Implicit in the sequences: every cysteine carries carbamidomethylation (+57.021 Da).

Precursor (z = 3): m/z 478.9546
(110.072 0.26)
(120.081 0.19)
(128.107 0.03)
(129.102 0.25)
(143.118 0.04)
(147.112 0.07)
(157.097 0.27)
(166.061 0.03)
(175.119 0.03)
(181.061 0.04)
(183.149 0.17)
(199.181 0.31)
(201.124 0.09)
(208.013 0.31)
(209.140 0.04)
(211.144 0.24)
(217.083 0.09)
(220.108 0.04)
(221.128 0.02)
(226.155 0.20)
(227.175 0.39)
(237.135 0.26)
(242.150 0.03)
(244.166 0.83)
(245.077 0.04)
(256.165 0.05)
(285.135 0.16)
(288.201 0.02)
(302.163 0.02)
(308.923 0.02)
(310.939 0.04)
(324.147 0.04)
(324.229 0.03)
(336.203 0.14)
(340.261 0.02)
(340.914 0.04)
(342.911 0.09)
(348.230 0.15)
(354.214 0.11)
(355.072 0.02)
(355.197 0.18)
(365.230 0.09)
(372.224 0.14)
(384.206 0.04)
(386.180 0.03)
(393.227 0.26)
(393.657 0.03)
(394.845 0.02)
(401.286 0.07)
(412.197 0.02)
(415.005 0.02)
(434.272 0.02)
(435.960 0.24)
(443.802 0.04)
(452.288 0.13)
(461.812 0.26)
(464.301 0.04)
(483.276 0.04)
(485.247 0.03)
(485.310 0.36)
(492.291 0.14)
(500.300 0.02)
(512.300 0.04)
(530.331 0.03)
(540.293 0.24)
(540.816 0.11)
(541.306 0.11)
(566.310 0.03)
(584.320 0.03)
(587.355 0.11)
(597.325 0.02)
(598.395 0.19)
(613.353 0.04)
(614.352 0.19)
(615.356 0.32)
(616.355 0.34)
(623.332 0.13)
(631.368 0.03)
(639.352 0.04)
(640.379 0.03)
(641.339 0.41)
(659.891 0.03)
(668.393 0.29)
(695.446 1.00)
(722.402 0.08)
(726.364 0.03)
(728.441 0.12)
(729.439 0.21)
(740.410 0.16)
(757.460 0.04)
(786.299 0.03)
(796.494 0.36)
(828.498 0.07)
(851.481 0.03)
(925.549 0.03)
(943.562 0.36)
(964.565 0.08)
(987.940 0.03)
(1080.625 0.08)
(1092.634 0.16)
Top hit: VGVVHFTPLIQPK - 99%
Elemental formula: C69H111N17O16
Theoretical neutral mass: 1433.8395 Da
Precursor error: +1.7 ppm
Intensity explained: 63%
Bond coverage: 12 of 12
Protein: Dimethyladenosine transferase 1, mitochondrial (TFB1M, Q8WVM0)
Protein positions: 225-237
Measured neutral mass: 1433.842 Da
What each peak is:
147.112  y1
244.166  y2
372.224  y3
485.310  y4
598.395  y5
695.446  y6
348.230  y6(2+)
796.494  y7
943.562  y8
1080.625  y9
540.816  y9(2+)
668.393  y12(2+)
157.097  b2
256.165  b3
492.291  b5
639.352  b6
740.410  b7
226.155  y2-H2O
354.214  y3-H2O
355.197  y3-NH3
925.549  y8-H2O
631.368  y11-NH3(2+)
659.891  y12-NH3(2+)
722.402  b7-H2O
129.102  a2
464.301  a5
183.149  int PL-CO
199.181  int LI-CO
209.140  int VH-CO
211.144  int PL
227.175  int LI
237.135  int VH
242.150  int IQ
285.135  int HF
324.229  int PLI
336.203  int VVH
384.206  int VHF
386.180  int HFT
393.227  int GVVH
452.288  int PLIQ
110.072  imm H
120.081  imm F

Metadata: The sample is from Homo sapiens. MS2 fragmentation method: HCD.